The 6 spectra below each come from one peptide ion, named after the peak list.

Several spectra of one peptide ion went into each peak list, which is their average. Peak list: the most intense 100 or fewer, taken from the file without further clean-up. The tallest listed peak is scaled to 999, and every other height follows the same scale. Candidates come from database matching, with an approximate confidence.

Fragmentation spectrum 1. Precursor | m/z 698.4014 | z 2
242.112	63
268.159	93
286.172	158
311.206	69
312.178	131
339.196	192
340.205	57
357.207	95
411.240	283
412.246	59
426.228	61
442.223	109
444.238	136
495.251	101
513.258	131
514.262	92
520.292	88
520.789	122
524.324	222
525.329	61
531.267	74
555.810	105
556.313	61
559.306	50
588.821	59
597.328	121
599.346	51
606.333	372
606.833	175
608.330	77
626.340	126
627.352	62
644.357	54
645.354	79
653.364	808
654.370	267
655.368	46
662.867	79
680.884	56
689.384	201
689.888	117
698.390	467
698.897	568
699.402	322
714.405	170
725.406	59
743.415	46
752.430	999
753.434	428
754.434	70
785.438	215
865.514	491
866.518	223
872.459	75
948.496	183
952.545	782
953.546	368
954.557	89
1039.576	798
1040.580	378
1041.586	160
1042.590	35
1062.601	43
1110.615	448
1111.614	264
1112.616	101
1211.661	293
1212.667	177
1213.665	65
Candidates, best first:
1) ALTASSLVELVHR: very high
Molecular formula: C61H106N18O19
Share of listed intensity explained: 88%
Annotation: y3 = 411.24, y4 = 524.32, y5 = 653.36, y6 = 752.43, y7 = 865.51, y8 = 952.55, y9 = 1039.58, y9++ = 520.29, y10 = 1110.62, y10++ = 555.81, y11 = 1211.66, y11++ = 606.33, b3 = 286.17, b4 = 357.21, b5 = 444.24, b6 = 531.27, b7 = 644.36, b8 = 743.42, b9 = 872.46, y11-H2O++ = 597.33, b3-H2O = 268.16, b4-H2O = 339.20, b5-H2O = 426.23, b6-H2O = 513.26, b7-H2O = 626.34, b8-H2O = 725.41, precursor-H2O++ = 689.38, precursor++ = 698.39, b4-H2O isotope = 340.21, y3 isotope = 412.25, b6-H2O isotope = 514.26, y4 isotope = 525.33, y10++ isotope = 556.31, y11++ isotope = 606.83, b7-H2O isotope = 627.35, y5 isotope = 654.37, y5 2nd isotope = 655.37, precursor-H2O++ isotope = 689.89, precursor++ isotope = 698.90, precursor++ 2nd isotope = 699.40, y6 isotope = 753.43, y6 2nd isotope = 754.43, y7 isotope = 866.52, y8 isotope = 953.55, y8 2nd isotope = 954.56, y9 isotope = 1040.58, y9 2nd isotope = 1041.59, y9 3rd isotope = 1042.59, y10 isotope = 1111.61, y10 2nd isotope = 1112.62, y11 isotope = 1212.67, y11 2nd isotope = 1213.67

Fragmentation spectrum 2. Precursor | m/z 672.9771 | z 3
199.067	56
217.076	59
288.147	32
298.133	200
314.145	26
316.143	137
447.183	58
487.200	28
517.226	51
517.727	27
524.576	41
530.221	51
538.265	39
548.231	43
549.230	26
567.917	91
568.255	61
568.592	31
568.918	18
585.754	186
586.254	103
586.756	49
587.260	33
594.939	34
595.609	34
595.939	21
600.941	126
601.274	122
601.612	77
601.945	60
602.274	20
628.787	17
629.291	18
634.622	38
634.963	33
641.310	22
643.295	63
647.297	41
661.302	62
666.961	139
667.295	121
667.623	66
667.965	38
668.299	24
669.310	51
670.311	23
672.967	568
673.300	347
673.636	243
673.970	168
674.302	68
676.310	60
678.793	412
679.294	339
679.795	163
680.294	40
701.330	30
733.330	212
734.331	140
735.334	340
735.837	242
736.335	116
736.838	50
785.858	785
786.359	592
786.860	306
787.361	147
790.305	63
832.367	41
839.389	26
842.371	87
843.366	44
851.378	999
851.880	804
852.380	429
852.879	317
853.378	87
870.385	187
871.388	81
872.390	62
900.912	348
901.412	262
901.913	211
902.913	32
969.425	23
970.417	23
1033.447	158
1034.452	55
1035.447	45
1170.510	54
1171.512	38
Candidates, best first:
1) DTVMTIWHYHGGC(cam)QVGR: very high
Molecular formula: C87H129N27O25S2
Share of listed intensity explained: 93%
Annotation: y6 = 676.31, y7 = 733.33, y8 = 870.39, y9 = 1033.45, y9++ = 517.23, y10 = 1170.51, y10++ = 585.75, y11++ = 678.79, y12++ = 735.33, y13++ = 785.86, y14++ = 851.38, y14+++ = 567.92, y15++ = 900.91, y15+++ = 600.94, y16+++ = 634.62, b2 = 217.08, b3 = 316.14, b4 = 447.18, b5 = 548.23, y14-H2O++ = 842.37, b2-H2O = 199.07, b3-H2O = 298.13, b5-H2O = 530.22, b6-H2O = 643.30, a3 = 288.15, precursor-H2O+++ = 666.96, precursor+++ = 672.97, int WHY = 487.20, int TIWH = 538.27, y9++ isotope = 517.73, b5 isotope = 549.23, y14+++ isotope = 568.26, y14+++ 2nd isotope = 568.59, y14+++ 3rd isotope = 568.92, y10++ isotope = 586.25, y10++ 2nd isotope = 586.76, y10++ 3rd isotope = 587.26, y15+++ isotope = 601.27, y15+++ 2nd isotope = 601.61, y15+++ 3rd isotope = 601.95, y16+++ isotope = 634.96, precursor-H2O+++ isotope = 667.30, precursor-H2O+++ 2nd isotope = 667.62, precursor-H2O+++ 3rd isotope = 667.97, precursor+++ isotope = 673.30, precursor+++ 2nd isotope = 673.64, precursor+++ 3rd isotope = 673.97, y11++ isotope = 679.29, y11++ 2nd isotope = 679.80, y11++ 3rd isotope = 680.29, y7 isotope = 734.33, y12++ isotope = 735.84, y12++ 2nd isotope = 736.34, y12++ 3rd isotope = 736.84, y13++ isotope = 786.36, y13++ 2nd isotope = 786.86, y13++ 3rd isotope = 787.36, y14++ isotope = 851.88, y14++ 2nd isotope = 852.38, y14++ 3rd isotope = 852.88, y8 isotope = 871.39, y8 2nd isotope = 872.39, y15++ isotope = 901.41, y15++ 2nd isotope = 901.91, y9 isotope = 1034.45, y9 2nd isotope = 1035.45, y10 isotope = 1171.51

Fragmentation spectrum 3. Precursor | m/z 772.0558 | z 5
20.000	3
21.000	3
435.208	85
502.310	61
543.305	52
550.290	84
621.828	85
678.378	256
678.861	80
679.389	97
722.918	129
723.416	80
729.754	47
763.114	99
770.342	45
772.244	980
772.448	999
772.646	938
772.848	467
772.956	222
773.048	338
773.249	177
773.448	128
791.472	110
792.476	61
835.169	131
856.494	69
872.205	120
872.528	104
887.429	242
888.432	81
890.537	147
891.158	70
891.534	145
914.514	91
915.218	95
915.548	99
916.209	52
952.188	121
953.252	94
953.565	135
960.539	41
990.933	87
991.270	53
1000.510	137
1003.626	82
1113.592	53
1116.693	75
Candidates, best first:
1) AAERC(cam)ISVLLELIKIKVNYVVQEAIIVIKDIFR: high
Molecular formula: C178H303N45O47S
Share of listed intensity explained: 32%
Annotation: y4 = 550.29, y5 = 678.38, y6 = 791.47, y7 = 890.54, y8 = 1003.63, y8++ = 502.31, y9 = 1116.69, y12++ = 722.92, y16++ = 960.54, y22+++ = 872.21, y23+++ = 915.22, b8 = 887.43, b9 = 1000.51, b10 = 1113.59, b11++ = 621.83, y7-H2O = 872.53, b7-H2O = 770.34, b8-H2O++ = 435.21, y5 isotope = 679.39, y12++ isotope = 723.42, y6 isotope = 792.48, b8 isotope = 888.43, y7 isotope = 891.53, y23+++ isotope = 915.55

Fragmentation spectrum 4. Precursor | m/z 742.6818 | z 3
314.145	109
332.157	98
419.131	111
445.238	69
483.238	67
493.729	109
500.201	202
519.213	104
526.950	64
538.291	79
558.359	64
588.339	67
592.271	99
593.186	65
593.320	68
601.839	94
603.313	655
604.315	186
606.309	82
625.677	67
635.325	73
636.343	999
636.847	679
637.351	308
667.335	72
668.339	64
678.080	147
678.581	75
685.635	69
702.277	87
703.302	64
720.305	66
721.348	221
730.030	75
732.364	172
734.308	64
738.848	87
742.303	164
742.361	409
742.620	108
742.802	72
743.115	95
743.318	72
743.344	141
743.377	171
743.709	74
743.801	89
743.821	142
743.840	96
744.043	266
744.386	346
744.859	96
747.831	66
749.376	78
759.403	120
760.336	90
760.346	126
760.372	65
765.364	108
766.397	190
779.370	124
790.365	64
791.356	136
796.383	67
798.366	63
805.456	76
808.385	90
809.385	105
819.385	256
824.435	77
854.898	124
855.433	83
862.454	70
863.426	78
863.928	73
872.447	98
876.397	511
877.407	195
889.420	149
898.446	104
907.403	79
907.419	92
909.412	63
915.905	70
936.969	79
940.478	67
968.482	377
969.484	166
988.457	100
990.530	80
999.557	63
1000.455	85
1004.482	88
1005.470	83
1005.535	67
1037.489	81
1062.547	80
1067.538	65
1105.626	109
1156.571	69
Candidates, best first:
1) DAPSFLFESVEQGSEGTNVGR: very high
Molecular formula: C95H144N26O36
Share of listed intensity explained: 26%
Annotation: y4 = 445.24, y6 = 603.31, y7 = 732.36, y8 = 819.39, y9 = 876.40, y10 = 1004.48, y15++ = 798.37, y16++ = 854.90, b8 = 907.42, y10-H2O++ = 493.73, b5-H2O = 500.20, b7-H2O = 760.37, b8-H2O = 889.42, int PSF-H2O = 314.15, int PSF = 332.16, int PSFLFE = 721.35, y6 isotope = 604.32, y9 isotope = 877.41, y10 isotope = 1005.47

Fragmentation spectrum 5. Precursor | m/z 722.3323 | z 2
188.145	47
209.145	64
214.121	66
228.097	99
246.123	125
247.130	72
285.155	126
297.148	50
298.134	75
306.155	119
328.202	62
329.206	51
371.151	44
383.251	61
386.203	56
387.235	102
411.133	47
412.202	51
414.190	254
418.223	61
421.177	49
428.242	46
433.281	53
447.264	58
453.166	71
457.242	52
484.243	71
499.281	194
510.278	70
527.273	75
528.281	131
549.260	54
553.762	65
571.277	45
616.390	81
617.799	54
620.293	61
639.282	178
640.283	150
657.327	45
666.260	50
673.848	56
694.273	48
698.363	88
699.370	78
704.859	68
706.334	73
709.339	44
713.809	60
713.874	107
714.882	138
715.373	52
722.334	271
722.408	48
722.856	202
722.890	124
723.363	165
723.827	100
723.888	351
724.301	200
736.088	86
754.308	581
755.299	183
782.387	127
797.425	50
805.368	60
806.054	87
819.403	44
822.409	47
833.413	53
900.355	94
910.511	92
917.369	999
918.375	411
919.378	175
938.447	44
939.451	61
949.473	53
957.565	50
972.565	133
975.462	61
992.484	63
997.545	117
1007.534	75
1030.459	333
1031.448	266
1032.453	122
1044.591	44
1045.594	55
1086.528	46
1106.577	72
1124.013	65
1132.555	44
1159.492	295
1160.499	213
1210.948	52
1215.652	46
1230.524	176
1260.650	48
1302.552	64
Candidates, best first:
1) AAAAEIYDAFDMR: very high
Molecular formula: C63H94N16O21S
Share of listed intensity explained: 47%
Annotation: y2 = 306.16, y3 = 421.18, y5 = 639.28, y6 = 754.31, y7 = 917.37, y8 = 1030.46, y9 = 1159.49, y10 = 1230.52, b3 = 214.12, b4 = 285.16, b5 = 414.19, b6 = 527.27, b8 = 805.37, y7-NH3 = 900.36, a5 = 386.20, a6 = 499.28, precursor-NH3++ = 713.81, y5 isotope = 640.28, y6 isotope = 755.30, y7 isotope = 918.38, y7 2nd isotope = 919.38, y8 isotope = 1031.45, y8 2nd isotope = 1032.45, y9 isotope = 1160.50

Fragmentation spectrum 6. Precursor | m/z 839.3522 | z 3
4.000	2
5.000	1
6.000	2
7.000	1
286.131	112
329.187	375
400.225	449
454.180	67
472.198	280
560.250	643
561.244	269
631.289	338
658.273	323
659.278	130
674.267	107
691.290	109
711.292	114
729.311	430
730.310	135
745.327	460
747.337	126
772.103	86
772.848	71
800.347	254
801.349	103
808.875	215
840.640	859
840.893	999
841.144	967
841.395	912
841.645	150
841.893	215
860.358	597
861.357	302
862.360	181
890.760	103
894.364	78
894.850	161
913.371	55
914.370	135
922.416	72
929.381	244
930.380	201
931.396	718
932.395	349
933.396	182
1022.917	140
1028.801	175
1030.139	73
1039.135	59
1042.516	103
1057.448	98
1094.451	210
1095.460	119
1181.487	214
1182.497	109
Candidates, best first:
1) DAVADWAAEGADYSYADNAC(cam)APGR: very high
Molecular formula: C106H150N30O40S
Share of listed intensity explained: 60%
Annotation: y3 = 329.19, y4 = 400.23, y5 = 560.25, y6 = 631.29, y7 = 745.33, y8 = 860.36, y9 = 931.40, y10 = 1094.45, y11 = 1181.49, y17++ = 894.36, y19++ = 1022.92, b3 = 286.13, b5 = 472.20, b6 = 658.27, b7 = 729.31, b8 = 800.35, b9 = 929.38, b11 = 1057.45, y9-H2O = 913.37, y9-NH3 = 914.37, b5-H2O = 454.18, b7-H2O = 711.29, y5 isotope = 561.24, b6 isotope = 659.28, b7 isotope = 730.31, b8 isotope = 801.35, y8 isotope = 861.36, y8 2nd isotope = 862.36, b9 isotope = 930.38, y9 isotope = 932.40, y9 2nd isotope = 933.40, y10 isotope = 1095.46, y11 isotope = 1182.50

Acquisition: Derived from Zea mays. Peptides were fragmented with CID.